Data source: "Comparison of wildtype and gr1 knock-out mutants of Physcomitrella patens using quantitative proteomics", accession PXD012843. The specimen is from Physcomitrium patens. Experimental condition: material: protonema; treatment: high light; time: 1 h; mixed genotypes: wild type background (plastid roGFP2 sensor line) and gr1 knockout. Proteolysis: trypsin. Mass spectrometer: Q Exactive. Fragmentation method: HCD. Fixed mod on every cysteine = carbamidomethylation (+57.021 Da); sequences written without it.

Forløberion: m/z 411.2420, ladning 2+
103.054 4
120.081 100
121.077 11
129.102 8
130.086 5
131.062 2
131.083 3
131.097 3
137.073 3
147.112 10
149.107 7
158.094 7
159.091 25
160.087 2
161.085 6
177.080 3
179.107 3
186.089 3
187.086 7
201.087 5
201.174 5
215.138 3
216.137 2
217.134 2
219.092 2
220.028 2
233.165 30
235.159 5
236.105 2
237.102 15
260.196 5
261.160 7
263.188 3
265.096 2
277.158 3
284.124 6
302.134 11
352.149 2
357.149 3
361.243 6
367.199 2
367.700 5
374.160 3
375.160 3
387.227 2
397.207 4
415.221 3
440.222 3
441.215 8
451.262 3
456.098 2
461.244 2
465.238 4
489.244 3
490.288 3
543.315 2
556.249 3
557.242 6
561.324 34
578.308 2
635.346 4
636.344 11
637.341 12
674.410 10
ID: FLAETIK - probable
Formula: C39H64N8O11
Precursor mass error: -0.0 ppm
Explained intensity: 53%
Measured neutral mass: 820.469 Da
Fragment assignments:
| m/z | ion |
|---|---|
| 147.112 | y1 |
| 260.196 | y2 |
| 361.243 | y3 |
| 490.288 | y4 |
| 561.324 | y5 |
| 674.410 | y6 |
| 261.160 | b2 |
| 461.244 | b4 |
| 129.102 | y1-18 |
| 130.086 | y1-17 |
| 543.315 | y5-18 |
| 233.165 | a2 |
| 201.087 | int AE |
| 215.138 | int TI |
| 284.124 | int AET-18 |
| 302.134 | int AET |
| 415.221 | int LAET |
| 120.081 | immonium F |